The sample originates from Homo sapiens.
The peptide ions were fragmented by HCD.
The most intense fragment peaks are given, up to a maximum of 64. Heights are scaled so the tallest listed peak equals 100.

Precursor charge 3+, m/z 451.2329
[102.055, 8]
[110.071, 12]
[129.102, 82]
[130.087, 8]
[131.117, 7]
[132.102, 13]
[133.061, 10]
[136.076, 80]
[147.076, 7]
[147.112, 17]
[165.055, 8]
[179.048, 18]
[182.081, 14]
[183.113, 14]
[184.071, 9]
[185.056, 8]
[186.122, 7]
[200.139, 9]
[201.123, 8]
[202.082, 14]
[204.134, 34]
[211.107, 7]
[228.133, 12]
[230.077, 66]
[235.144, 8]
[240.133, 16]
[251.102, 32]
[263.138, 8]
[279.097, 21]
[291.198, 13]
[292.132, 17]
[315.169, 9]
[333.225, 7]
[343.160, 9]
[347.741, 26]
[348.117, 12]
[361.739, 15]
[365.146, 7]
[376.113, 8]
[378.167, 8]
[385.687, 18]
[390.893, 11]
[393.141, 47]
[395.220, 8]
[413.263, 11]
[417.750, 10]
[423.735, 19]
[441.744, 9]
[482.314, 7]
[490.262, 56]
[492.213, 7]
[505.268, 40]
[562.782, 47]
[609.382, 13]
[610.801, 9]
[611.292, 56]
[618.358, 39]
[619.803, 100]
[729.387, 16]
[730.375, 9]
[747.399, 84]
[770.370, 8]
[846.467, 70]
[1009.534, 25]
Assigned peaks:
m/z 147.112: y1 +K
m/z 204.134: y2 +G
m/z 490.262: y5 +GTQ
m/z 618.358: y6 +K
m/z 747.399: y7 +E
m/z 846.467: y8 +V
m/z 423.735: y8++
m/z 1009.534: y9 +Y
m/z 505.268: y9++
m/z 562.782: y10++ +D
m/z 619.803: y11++ +N
m/z 228.133: b2 +IN
m/z 343.160: b3 +D
m/z 129.102: y1-H2O
m/z 130.087: y1-NH3
m/z 186.122: y2-H2O
m/z 729.387: y7-H2O
m/z 730.375: y7-NH3
m/z 610.801: y11-H2O++
m/z 611.292: y11-NH3++
m/z 211.107: b2-NH3
m/z 200.139: a2
m/z 315.169: a3
m/z 202.082: internal ND-CO
m/z 230.077: internal ND
m/z 235.144: internal YV-CO
m/z 251.102: internal DY-CO
m/z 263.138: internal YV
m/z 279.097: internal DY
m/z 378.167: internal DYV
m/z 393.141: internal NDY
m/z 102.055: imm(E)
m/z 136.076: imm(Y)
Top hit: INDYVEKGTQGK
Chance of being right: 99%
Mods: none | Molecular formula: C58H94N16O21 | Calculated monoisotopic mass: 1350.6779 Da | Intensity explained: 75% | Bond coverage: 9 of 11 | From protein: Alpha-1-antitrypsin (SERPINA1, P01009) | Organism: Homo sapiens